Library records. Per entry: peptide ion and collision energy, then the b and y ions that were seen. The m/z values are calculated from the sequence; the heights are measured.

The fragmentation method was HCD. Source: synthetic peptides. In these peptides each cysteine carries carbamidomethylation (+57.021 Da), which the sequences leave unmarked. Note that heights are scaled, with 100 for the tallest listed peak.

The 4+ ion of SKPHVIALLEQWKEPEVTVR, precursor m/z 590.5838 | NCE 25
175.119	4	y1
216.134	12	b2
275.161	21	b5^2
331.703	33	b6^2
350.703	29	y6^2
367.221	25	b7^2
375.235	17	y3
423.763	38	b8^2
450.246	21	b4
474.303	12	y4
479.272	8	y8^2
480.305	33	b9^2
505.272	17	y12^3
542.966	4	y13^3
544.827	17	b10^2
549.314	17	b5
553.979	12	b14^3
572.311	25	y9^2
586.330	33	b15^3
603.346	8	y5
604.340	8	y15^3
608.856	21	b11^2
636.341	33	y10^2
700.399	50	y6
700.862	83	y11^2
715.400	100	y18^3
733.436	17	b7
757.404	58	y12^2
765.943	4	b13^2
813.946	42	y13^2
829.441	25	y7
830.464	25	b14^2
846.520	25	b8
849.465	83	y14^2
906.007	38	y15^2
943.512	12	b16^2
955.541	8	y16^2
959.604	8	b9

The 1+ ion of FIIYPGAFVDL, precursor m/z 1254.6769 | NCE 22
374.244	7	b3
537.307	4	b4
718.377	100	y7
762.419	12	b7
881.440	37	y8
909.487	21	b8
994.524	9	y9
1008.555	24	b9
1123.582	57	b10

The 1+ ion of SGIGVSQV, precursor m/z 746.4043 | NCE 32
246.145	18	y2
258.145	21	b3
315.166	100	b4
333.177	38	y3
414.235	46	b5
432.245	4	y4
489.267	7	y5
501.267	12	b6
602.351	7	y6
629.325	8	b7

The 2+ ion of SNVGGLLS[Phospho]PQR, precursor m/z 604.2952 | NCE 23
175.119	7	y1
202.082	63	b2
301.151	35	b3
358.172	7	b4
400.230	18	y3
415.194	5	b5
503.758	32	y9^2
528.278	12	b6
567.229	35	y4
641.362	8	b7
680.313	37	y5
793.397	10	y6
850.418	25	y7
907.440	100	y8
1006.508	21	y9

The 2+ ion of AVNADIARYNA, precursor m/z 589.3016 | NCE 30
171.113	56	b2
204.098	7	y2
285.156	57	b3
356.193	14	b4
367.161	4	y3
406.225	1	b8^2
447.227	1	y8^2
471.220	14	b5
504.249	2	y9^2
523.262	22	y4
553.783	1	y10^2
584.304	3	b6
594.299	75	y5
707.383	56	y6
811.442	12	b8
822.410	98	y7
893.448	53	y8
974.505	8	b9
1007.490	100	y9
1106.559	2	y10

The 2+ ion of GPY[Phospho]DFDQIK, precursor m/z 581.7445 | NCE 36
147.113	100	y1
155.081	60	b2
260.197	44	y2
388.255	22	y3
398.111	59	b3
503.282	27	y4
513.138	78	b4
553.234	90	y8^2
650.351	33	y5
660.207	48	b5
765.378	35	y6
775.233	46	b6
903.292	11	b7
1008.407	54	y7

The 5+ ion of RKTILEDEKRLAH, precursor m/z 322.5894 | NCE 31
156.077	100	y1
193.629	6	b3^2
227.114	21	y2
248.653	20	y4^2
285.203	34	b2
312.701	15	y5^2
340.198	8	y3
377.222	14	y6^2
386.251	11	b3
434.735	10	y7^2
496.299	9	y4
499.257	11	y8^2
499.335	16	b4
555.799	5	y9^2
612.419	4	b5
624.394	9	y5
741.462	4	b6
753.437	8	y6
868.464	7	y7

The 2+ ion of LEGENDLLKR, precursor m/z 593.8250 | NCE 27
175.119	16	y1
243.134	46	b2
300.155	8	b3
303.214	9	y2
379.730	4	y6^2
416.298	9	y3
429.198	5	b4
444.251	3	y7^2
472.762	100	y8^2
529.382	14	y4
537.283	63	y9^2
543.241	1	b5
644.409	9	y5
658.268	4	b6
758.452	22	y6
771.352	2	b7
884.436	2	b8
887.495	6	y7
944.516	80	y8
1012.531	1	b9
1073.559	11	y9

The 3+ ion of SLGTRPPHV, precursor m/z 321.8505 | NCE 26
118.086	8	y1
201.123	7	b2
255.145	18	y2
352.198	4	y3
353.703	4	y6^2
382.214	100	y7^2
438.756	12	y8^2
449.251	14	y4
605.352	4	y5
706.399	3	y6
763.421	7	y7

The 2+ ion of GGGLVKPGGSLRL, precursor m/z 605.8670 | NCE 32
172.072	2	b3
285.156	37	b4
350.211	4	y7^2
384.224	16	b5
414.259	15	y8^2
463.793	2	y9^2
540.320	2	b12^2
548.846	2	y11^2
577.356	1	y12^2
602.362	4	y6
699.415	100	y7
827.510	26	y8
926.578	9	y9